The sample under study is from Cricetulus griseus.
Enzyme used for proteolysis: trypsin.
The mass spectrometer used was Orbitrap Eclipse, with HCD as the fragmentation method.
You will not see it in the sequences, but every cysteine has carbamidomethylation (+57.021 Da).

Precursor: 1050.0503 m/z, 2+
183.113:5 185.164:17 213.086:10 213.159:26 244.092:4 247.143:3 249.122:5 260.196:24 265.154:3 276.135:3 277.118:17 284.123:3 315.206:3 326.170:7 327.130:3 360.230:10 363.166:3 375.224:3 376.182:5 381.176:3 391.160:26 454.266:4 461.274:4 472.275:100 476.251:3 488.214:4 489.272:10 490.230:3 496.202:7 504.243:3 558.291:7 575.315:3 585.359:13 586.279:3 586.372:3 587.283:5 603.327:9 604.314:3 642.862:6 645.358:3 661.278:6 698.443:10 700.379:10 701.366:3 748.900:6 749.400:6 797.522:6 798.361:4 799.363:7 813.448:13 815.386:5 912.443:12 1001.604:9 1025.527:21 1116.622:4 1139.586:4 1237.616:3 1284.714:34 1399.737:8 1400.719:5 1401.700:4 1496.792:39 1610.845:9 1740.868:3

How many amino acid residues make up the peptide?
19 residues long.

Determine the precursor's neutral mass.
2098.086 Da = 2 × (m/z − 1.00728).

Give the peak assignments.
260.196 -> y2 +LK, 375.224 -> y3 +D, 472.275 -> y4 +P, 585.359 -> y5 +I, 698.443 -> y6 +L, 797.522 -> y7 +V, 1001.604 -> y9 +GF, 1116.622 -> y10 +D, 1284.714 -> y12 +PA, 642.862 -> y12++, 1399.737 -> y13 +D, 1496.792 -> y14 +P, 748.900 -> y14++, 1610.845 -> y15 +N, 213.159 -> b2 +IV, 360.230 -> b3 +F, 489.272 -> b4 +E, 815.386 -> b7 +NPD, 912.443 -> b8 +P, 454.266 -> y4-H2O, 586.279 -> b5-NH3, 798.361 -> b7-NH3, 185.164 -> a2, 461.274 -> a4, 213.086 -> internal PD, 244.092 -> internal EN, 247.143 -> internal VF, 249.122 -> internal FE-CO, 277.118 -> internal FE, 284.123 -> internal DPA, 326.170 -> internal IPD, 327.130 -> internal NPD, 376.182 -> internal VFE, 381.176 -> internal PDPA, 391.160 -> internal FEN, 488.214 -> internal FENP, 490.230 -> internal VFEN, 496.202 -> internal PDPAD, 587.283 -> internal PADGFV, 749.400 -> y14++ iso1

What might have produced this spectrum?
IVFENPDPADGFVLIPDLK, probability 0.99